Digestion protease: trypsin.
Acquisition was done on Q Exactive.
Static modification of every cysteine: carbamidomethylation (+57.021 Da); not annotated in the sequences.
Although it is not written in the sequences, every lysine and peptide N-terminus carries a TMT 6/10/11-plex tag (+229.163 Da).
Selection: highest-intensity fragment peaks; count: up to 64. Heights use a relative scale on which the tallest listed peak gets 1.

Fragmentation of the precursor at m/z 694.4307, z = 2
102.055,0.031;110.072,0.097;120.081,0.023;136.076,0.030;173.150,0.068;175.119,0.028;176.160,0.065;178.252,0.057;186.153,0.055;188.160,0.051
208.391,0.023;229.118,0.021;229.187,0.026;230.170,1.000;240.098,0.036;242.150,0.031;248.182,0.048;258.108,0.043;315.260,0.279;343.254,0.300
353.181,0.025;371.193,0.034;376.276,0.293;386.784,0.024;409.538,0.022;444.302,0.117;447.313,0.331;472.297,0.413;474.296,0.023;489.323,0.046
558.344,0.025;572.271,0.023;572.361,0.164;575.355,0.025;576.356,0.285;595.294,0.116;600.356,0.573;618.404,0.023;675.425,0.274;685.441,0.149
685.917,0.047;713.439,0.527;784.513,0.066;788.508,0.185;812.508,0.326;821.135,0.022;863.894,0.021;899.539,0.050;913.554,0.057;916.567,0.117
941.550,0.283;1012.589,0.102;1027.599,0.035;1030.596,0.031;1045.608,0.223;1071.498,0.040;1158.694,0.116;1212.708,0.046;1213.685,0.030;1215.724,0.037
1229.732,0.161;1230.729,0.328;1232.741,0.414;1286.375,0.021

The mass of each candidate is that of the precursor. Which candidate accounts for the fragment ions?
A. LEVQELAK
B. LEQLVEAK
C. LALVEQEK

Answer: B
Matched ions (b and y): 8 for A, 14 for B and 4 for C.

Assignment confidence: almost certain, 99%
Ion assignments: y1+ = 376.276 | y2+ = 447.313 | y3+ = 576.356 | y4+ = 675.425 | y5+ = 788.508 | y6+ = 916.567 | y7+ = 1045.608 | b1+ = 343.254 | b2+ = 472.297 | b3+ = 600.356 | b4+ = 713.439 | b5+ = 812.508 | b6+ = 941.550 | b7+ = 1012.589 | y3-H2O+ = 558.344 | y6-NH3+ = 899.539 | y7-H2O+ = 1027.599 | a1+ = 315.260 | a2+ = 444.302 | a3+ = 572.361 | a4+ = 685.441 | a5+ = 784.513 | a6+ = 913.554 | p-NH3++ = 685.917 | internal VE = 229.118 | internal EQ-H2O = 240.098 | internal QL = 242.150 | internal EQ = 258.108 | internal EQL-H2O = 353.181 | internal EQL = 371.193 | Imm-E = 102.055 | tag ion = 230.170